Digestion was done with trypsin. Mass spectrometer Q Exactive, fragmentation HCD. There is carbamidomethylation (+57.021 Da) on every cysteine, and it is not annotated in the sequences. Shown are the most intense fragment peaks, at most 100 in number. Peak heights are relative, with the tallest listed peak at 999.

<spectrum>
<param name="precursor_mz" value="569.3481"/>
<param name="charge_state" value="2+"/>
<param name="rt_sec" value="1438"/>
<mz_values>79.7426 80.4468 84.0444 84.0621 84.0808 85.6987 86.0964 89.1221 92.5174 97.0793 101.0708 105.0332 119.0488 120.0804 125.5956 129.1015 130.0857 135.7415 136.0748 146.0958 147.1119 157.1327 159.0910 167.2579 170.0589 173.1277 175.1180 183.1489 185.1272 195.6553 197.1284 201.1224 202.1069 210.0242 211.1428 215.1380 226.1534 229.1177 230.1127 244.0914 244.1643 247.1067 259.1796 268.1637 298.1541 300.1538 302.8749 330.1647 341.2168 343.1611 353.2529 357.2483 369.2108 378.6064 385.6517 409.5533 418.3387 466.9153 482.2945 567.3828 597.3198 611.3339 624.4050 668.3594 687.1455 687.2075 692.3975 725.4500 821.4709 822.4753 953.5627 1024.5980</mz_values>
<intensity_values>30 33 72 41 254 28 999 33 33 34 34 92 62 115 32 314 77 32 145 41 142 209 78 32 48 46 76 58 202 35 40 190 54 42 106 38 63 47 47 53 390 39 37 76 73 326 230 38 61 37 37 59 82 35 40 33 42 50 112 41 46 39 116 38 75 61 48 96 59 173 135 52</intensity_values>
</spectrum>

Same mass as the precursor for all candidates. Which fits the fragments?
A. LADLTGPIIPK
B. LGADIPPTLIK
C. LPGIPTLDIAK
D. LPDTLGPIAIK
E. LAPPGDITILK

Pick A, LADLTGPIIPK.

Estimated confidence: 99%
Peak assignments:
147.1119	y1
244.1643	y2
357.2483	y3
567.3828	y5
624.4050	y6
725.4500	y7
953.5627	y9
1024.5980	y10
185.1272	b2
300.1538	b3
668.3594	b7
129.1015	y1-H2O
130.0857	y1-NH3
226.1534	y2-H2O
157.1327	a2
183.1489	internal PI-CO
197.1284	internal LT-H2O
201.1224	internal DL-CO
211.1428	internal PI
215.1380	internal LT
229.1177	internal DL
268.1637	internal GPI
330.1647	internal DLT
369.2108	internal LTGP
84.0808	imm(K-NH3)
86.0964	imm(L/I)